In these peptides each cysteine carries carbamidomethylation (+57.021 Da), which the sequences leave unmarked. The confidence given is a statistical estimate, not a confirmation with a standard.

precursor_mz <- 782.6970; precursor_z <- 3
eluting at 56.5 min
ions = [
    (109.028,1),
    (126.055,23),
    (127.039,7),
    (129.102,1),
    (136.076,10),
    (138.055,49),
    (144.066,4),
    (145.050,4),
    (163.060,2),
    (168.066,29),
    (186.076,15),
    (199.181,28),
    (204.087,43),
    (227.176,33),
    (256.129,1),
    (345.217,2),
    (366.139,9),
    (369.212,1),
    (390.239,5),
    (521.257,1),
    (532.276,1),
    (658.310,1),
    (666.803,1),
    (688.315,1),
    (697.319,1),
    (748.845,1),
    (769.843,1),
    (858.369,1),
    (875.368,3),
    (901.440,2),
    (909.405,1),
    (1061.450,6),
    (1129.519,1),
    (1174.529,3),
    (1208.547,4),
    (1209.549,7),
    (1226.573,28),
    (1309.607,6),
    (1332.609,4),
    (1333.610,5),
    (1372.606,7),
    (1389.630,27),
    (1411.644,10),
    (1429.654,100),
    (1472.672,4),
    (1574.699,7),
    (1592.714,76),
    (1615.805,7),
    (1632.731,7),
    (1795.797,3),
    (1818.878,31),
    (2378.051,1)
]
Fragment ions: y7 (858.369), y10 +GTL (1129.519), y11 +P (1226.573), y12 +Y (1389.630), b2 +II (227.176), b3 +Y (390.239), y1-H2O (129.102), y11-NH3 (1209.549), y12-NH3 (1372.606), a2 (199.181), oxonium HexNAc fragment (138.055), oxonium HexNAc fragment (144.066), oxonium HexNAc-2H2O (168.066), oxonium HexNAc-H2O (186.076), oxonium HexNAc (204.087), oxonium HexHexNAc (366.139), Y0 (1615.805), Y1 (1818.878), internal PGT (256.129), internal PGTL (369.212), imm(Y) (136.076)
Assignment: IIYPGTLWCGHGN(HexNAc2Hex2)K - 90%
PTMs: an N-glycan of composition HexNAc2Hex2 on N13
Precursor mass error: +3.0 ppm
Bonds covered: 4 of 13
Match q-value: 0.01
Neutral mass: 2345.069 Da
Residues whose order the peaks leave open: G5-L7, W8-K14

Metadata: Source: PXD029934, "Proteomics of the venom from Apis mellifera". Sample: Apis mellifera. Experimental condition: material: crude venom. For digestion, trypsin was used. Instrument used: Q Exactive HF-X.